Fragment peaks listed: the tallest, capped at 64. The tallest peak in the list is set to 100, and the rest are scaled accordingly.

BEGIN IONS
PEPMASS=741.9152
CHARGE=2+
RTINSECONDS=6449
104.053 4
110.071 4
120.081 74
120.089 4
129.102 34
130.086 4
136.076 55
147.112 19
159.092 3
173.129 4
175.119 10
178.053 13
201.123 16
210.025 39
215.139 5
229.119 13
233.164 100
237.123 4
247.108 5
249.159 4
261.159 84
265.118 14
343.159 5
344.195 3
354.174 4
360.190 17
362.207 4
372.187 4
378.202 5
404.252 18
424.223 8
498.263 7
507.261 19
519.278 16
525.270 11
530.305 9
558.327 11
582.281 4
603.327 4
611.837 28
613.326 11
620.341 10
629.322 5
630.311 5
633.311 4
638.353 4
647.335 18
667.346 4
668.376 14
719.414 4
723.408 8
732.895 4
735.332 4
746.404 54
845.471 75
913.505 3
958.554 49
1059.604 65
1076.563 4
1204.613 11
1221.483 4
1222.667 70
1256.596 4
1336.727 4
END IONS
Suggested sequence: FLYTLVVQDKEK
Estimated probability: 0.99
Theoretical neutral mass: 1481.8130 Da
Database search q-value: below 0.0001
Protein's organism: Drosophila melanogaster
Explained peaks: 233.164 [a2]; 261.159 [b2]; 845.471 [y7]; 120.081 [imm F]; 1222.667 [y10]; 1059.604 [y9]; 136.076 [imm Y]; 746.404 [y6]; 958.554 [y8]; 129.102 [y1-H2O]; 611.837 [y10++]; 507.261 [b4-H2O]; 147.112 [y1]; 404.252 [y3]; 647.335 [y5]; 360.190 [internal-LYT-H2O]; 519.278 [y4]; 265.118 [internal-YT]; 668.376 [y11++]; 525.270 [b4]; 620.341 [b5-H2O]; 530.305 [y9++]; 424.223 [b3]; 629.322 [y5-H2O]; 630.311 [y5-NH3]; 215.139 [internal-TL]; 247.108 [internal-YT-H2O]; 378.202 [internal-LYT]; 343.159 [internal-VQD]; 130.086 [y1-NH3]; 237.123 [internal-YT-CO]; 638.353 [b5]; 372.187 [internal-QDK]; 719.414 [b6-H2O]; 603.327 [y10-NH3++]

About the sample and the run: The specimen is from Drosophila melanogaster. Sample details: material: whole larvae lysate; extract: anti-Myc immunoprecipitation. Proteins were cut into peptides with trypsin. MS/MS acquired on Q Exactive.